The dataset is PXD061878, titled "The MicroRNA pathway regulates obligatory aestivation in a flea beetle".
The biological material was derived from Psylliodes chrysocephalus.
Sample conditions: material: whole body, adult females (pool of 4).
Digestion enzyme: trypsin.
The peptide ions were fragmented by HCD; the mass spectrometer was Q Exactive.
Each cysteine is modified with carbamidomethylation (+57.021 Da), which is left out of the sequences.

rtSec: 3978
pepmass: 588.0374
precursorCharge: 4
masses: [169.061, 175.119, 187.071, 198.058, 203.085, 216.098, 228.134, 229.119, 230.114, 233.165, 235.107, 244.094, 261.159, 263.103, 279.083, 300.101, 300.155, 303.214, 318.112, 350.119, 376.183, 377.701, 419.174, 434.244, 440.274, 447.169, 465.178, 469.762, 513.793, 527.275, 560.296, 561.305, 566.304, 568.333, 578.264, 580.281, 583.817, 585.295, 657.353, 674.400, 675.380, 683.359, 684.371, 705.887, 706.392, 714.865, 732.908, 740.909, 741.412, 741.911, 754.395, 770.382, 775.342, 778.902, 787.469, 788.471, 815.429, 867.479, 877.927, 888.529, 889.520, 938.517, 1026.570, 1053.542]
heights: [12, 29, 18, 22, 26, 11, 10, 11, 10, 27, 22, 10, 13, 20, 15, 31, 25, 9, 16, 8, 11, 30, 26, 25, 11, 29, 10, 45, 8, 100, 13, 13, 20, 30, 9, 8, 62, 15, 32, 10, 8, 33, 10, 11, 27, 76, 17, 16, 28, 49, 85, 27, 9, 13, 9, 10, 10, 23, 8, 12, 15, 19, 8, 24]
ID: EGMFLNTQDFLDAIADQLKR with an aluminium ion in place of three protons (+23.958 Da) (unlocalised) (probable, 90%)
From protein: Isocitrate dehydrogenase [NADP] (PSYICH_LOCUS5210, A0A9P0CM69)
Location: 420-439
Organism: Psylliodes chrysocephalus
Explained peaks: 169.061 [b2-H2O], 175.119 [y1], 187.071 [b2], 244.094 [internal-QD], 300.101 [b3-H2O], 303.214 [y2], 318.112 [b3], 377.701 [y6++], 434.244 [y7++], 447.169 [b4-H2O], 465.178 [b4], 469.762 [y8++], 527.275 [y9++], 578.264 [b5], 583.817 [y10++], 657.353 [y11++], 683.359 [y5], 714.865 [y12++], 754.395 [y6], 770.382 [y13-NH3++], 775.342 [b7-H2O], 778.902 [y13++], 867.479 [y7], 877.927 [y15-NH3++], 938.517 [y8], 1053.542 [y9]